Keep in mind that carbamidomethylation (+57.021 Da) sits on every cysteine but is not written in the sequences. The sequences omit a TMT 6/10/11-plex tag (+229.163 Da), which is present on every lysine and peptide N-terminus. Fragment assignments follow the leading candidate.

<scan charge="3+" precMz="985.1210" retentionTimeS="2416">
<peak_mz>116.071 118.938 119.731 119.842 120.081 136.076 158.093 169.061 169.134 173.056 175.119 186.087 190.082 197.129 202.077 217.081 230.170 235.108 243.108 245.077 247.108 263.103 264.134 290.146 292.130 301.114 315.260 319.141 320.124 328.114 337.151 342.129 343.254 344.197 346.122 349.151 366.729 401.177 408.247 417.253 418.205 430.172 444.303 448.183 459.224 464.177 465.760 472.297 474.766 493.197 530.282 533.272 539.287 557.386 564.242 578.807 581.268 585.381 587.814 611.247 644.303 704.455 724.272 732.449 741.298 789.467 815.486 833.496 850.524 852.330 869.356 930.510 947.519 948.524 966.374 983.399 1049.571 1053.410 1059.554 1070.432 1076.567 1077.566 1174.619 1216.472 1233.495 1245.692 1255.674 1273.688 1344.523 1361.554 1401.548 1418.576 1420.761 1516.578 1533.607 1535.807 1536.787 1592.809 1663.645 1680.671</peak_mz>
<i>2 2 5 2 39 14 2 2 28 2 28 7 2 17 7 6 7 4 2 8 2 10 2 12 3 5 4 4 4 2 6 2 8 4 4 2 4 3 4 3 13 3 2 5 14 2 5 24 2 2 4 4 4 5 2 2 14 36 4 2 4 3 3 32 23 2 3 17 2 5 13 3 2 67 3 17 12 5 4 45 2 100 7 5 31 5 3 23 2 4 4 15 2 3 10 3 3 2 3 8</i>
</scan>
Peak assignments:
ion	m/z
y1 +R	175.12
y2 +D	290.15
y3 +Q	418.21
y4 +Y	581.27
y5 +C	741.30
y6 +Q	869.36
y7 +N	983.40
y8 +S	1070.43
y9 +Y	1233.50
y10 +Q	1361.55
y11 +G	1418.58
y12 +D	1533.61
y13 +F	1680.67
b1 +I	343.25
b2 +E	472.30
b3 +I	585.38
b4 +F	732.45
b5 +T	833.50
b6 +D	948.52
b7 +E	1077.57
b8 +P	1174.62
b9 +V	1273.69
b10 +F	1420.76
b12 +DG	1592.81
y1-NH3	158.09
y3-NH3	401.18
y4-NH3	564.24
y5-NH3	724.27
y6-NH3	852.33
y7-NH3	966.37
y8-NH3	1053.41
y9-NH3	1216.47
y10-NH3	1344.52
y11-NH3	1401.55
y12-NH3	1516.58
y13-NH3	1663.65
b5-H2O	815.49
b6-H2O	930.51
b7-H2O	1059.55
b9-H2O	1255.67
a1	315.26
a2	444.30
a3	557.39
a4	704.46
a7	1049.57
a9	1245.69
PV-CO internal	169.13
DG internal	173.06
GQ internal	186.09
PV internal	197.13
TD internal	217.08
FD-CO internal	235.11
NQ internal	243.11
DE internal	245.08
FD internal	263.10
QY-CO internal	264.13
QY internal	292.13
DGQ internal	301.11
FDG internal	320.12
TDE-H2O internal	328.11
DEP internal	342.13
PVF internal	344.20
TDE internal	346.12
GQY internal	349.15
FDGQ internal	448.18
PVFD internal	459.22
DGQY internal	464.18
FTDE internal	493.20
PVFDGQ internal	644.30
imm F	120.08
imm Y	136.08
whole tag	230.17
Putative peptide: IEIFTDEPVFDGQYSNQCYQDR, 99%
Mods: only the fixed ones; Molecular formula: C127[13C]4H190N31[15N]O44S; Precursor error: -0.9 ppm; Explained intensity: 90%; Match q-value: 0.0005; Neutral mass: 2952.341 Da

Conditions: Organism: Chryseobacterium sp. P567. Conditions of this sample: strain: WX1; material: cells; time: 24 h; medium: doxycycline degradation medium. The digest was prepared with trypsin. The peptide ions were fragmented by HCD; the mass spectrometer was Orbitrap Exploris 480.